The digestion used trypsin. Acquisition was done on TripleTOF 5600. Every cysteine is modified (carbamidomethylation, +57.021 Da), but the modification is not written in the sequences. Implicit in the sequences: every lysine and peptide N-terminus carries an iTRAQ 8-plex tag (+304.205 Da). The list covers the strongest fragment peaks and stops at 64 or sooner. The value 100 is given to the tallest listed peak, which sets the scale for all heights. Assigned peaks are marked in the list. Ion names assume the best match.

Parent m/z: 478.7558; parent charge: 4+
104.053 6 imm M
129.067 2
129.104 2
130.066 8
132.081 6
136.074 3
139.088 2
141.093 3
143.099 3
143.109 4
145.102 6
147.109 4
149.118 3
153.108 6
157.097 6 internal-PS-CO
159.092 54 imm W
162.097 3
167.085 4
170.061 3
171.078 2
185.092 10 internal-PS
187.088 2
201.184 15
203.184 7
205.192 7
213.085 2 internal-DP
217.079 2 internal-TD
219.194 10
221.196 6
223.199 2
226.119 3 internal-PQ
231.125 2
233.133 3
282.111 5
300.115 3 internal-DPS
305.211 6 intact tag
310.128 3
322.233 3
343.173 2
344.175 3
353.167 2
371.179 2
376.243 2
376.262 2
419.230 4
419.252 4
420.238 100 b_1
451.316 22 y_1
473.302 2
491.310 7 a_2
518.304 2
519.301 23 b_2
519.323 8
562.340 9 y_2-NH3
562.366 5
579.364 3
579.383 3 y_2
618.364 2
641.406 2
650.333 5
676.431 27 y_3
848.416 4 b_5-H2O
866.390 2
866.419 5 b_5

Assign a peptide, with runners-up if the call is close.
1) DVMTDPSWPQK 99%